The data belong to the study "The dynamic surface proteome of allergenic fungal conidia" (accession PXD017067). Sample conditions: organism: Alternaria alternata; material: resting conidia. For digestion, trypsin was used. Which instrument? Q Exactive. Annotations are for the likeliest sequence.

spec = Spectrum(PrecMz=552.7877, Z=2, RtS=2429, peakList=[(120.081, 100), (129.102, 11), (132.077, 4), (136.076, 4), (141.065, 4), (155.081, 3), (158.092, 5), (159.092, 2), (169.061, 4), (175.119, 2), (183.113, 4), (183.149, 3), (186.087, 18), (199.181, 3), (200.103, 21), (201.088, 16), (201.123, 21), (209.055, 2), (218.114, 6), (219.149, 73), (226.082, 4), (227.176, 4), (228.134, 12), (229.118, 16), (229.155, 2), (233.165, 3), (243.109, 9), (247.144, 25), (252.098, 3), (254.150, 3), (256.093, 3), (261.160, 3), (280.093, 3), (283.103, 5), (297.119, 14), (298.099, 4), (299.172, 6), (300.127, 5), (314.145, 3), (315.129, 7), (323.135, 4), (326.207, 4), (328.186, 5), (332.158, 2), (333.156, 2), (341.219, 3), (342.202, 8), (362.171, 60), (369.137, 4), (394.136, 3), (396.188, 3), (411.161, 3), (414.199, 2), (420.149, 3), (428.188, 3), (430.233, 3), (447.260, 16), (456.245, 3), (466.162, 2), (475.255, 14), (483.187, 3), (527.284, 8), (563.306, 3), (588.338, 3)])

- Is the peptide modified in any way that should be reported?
  No.

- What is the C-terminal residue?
  Alanine, A.

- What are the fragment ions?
  y2 +QA	218.114
y3 +N	332.158
b2 +FV	247.144
b3 +D	362.171
b4 +I	475.255
b5 +I	588.338
y2-H2O	200.103
y2-NH3	201.088
y3-H2O	314.145
y3-NH3	315.129
a2	219.149
a4	447.260
internal-NA-CO	158.092
internal-NA	186.087
internal-II-CO	199.181
internal-DI-CO	201.123
internal-II	227.176
internal-IN	228.134
internal-DI	229.118
internal-NQ	243.109
internal-INA	299.172
internal-NAN	300.127
internal-VDI	328.186
internal-IIN	341.219
internal-DII	342.202
internal-NANQ	428.188
internal-DIIN	456.245
immonium F	120.081

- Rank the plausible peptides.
  - FVDIINANQA - 99%

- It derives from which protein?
  Triosephosphate isomerase (AA0117_g3524, A0A177D4S7, Alternaria alternata), residues 239 to 248.

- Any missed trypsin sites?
  No site was missed.